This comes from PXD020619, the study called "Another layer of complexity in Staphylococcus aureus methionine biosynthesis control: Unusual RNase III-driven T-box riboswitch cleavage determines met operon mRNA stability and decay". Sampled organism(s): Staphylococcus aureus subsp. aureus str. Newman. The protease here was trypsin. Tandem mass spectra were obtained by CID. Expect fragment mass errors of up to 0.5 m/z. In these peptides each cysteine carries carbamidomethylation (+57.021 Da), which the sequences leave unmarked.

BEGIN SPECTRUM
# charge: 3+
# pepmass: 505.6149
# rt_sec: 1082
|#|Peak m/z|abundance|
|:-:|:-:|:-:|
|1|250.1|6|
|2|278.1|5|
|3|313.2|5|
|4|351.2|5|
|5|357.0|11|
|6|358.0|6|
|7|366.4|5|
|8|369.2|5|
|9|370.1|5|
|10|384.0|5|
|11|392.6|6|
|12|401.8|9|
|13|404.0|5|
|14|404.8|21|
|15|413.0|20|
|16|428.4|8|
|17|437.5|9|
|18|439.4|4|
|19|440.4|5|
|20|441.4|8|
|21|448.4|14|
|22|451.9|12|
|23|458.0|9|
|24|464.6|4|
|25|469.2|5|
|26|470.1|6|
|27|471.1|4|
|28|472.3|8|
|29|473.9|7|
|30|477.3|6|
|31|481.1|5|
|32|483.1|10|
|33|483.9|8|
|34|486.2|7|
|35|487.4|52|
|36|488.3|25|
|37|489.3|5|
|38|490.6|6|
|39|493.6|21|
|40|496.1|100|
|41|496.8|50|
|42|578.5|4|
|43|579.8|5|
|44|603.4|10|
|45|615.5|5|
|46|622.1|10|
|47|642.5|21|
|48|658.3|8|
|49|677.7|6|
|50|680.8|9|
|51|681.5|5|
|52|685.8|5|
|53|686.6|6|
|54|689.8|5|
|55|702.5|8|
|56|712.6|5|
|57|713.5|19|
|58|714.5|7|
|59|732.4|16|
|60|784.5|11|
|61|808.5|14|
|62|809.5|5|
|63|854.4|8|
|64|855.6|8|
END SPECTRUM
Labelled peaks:
m/z 486.2: y4+
m/z 642.5: y6+ +GV
m/z 713.5: y7+ +A
m/z 784.5: y8+ +A
m/z 401.8: b7++
m/z 437.5: b8++ +A
m/z 615.5: b12++
m/z 428.4: y9++ or b8-H2O++
m/z 680.8: b13++ or y13-H2O++
m/z 855.6: y9+ or b8-H2O+
Proposed sequence: K(+8)R(+10)QTQAAAGVEAMK(+8)
Estimated probability: 99%
Mods: a heavy SILAC label on K1, a heavy SILAC label on R2 and a heavy SILAC label on K14
Formula: C43[13C]18H109N13[15N]8O20S
Mass error: -1.1 ppm
Share of listed intensity explained: 15%
Bond coverage: 5 of 13
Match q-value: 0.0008
Observed mass: 1513.823 Da